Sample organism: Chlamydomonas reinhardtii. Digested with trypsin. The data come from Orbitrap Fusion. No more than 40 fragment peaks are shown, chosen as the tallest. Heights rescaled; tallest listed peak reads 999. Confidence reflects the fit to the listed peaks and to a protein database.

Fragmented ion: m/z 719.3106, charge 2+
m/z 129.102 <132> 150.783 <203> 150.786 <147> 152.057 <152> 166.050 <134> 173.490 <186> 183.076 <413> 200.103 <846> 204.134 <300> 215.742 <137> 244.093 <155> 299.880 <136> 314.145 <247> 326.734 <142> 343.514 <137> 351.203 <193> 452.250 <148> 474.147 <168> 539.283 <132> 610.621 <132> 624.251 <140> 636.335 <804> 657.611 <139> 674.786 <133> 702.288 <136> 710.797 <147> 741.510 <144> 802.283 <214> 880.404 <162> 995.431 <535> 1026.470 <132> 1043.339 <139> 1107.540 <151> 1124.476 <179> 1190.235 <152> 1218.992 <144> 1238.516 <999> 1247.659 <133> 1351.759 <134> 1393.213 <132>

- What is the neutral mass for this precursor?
  That works out to 1436.607 Da: (m/z − 1.00728) × 2.

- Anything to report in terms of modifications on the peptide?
  No, none to report.

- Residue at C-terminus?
  Lysine [K].

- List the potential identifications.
  AQNEDDEPSTFGK (high)

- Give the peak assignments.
  y2+ 204.13 | y3+ 351.20 | y4+ 452.25 | y5+ 539.28 | y6+ 636.34 | y8+ 880.40 | y9+ 995.43 | y10+ 1124.48 | y11+ 1238.52 | b2+ 200.10 | b3+ 314.15 | b7+ 802.28 | y1-H2O+ 129.10 | y12-H2O++ 674.79 | b2-NH3+ 183.08 | parent-NH3++ 710.80 | int. NE 244.09 | int. NEDD 474.15

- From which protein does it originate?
  Cytochrome P450 (CHLRE_08g373100v5, A0A2K3DHB8), residues 41 to 53; number of other genes with the same peptide: 1.